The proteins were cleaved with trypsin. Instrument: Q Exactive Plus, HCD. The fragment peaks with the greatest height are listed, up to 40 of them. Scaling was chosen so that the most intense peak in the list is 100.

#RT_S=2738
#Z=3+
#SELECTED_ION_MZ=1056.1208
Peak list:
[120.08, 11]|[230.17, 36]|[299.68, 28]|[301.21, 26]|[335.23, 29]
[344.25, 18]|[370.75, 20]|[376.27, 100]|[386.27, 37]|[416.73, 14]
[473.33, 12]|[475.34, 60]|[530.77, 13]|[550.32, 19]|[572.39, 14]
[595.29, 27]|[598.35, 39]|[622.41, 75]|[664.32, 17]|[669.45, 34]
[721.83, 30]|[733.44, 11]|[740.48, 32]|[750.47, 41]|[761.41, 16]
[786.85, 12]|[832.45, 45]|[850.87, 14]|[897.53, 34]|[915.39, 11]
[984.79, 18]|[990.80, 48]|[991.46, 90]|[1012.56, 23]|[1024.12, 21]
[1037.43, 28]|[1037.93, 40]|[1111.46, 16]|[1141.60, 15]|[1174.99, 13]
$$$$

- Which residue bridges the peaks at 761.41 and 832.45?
  Delta = 71.04; match: alanine (A) (residue mass 71.04).

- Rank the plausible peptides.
  (tmt)-RPDYAPMES(ph)S(ph)DEEEEDFQFVK(tmt) (very strong, 99%)

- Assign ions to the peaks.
  - 120.08: Imm-F
- 230.17: intact tag
- 299.68: b3 2+
- 376.27: y1
- 386.27: b1
- 416.73: b5 2+
- 475.34: y2
- 530.77: b7 2+
- 595.29: b8 2+
- 598.35: b3
- 622.41: y3
- 733.44: y4-NH3
- 750.47: y4
- 761.41: b4
- 832.45: b5
- 897.53: y5
- 1012.56: y6
- 1141.60: y7

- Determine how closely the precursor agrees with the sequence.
  With a calculated m/z of 1056.1184, the error comes to +2.3 ppm.

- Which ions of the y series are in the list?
  y1, y2, y3, y4, y5, y6 and y7.

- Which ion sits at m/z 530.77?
  At m/z 530.77: b7 2+, corresponding to the first 7 residues (RPDYAPM), charge 2+.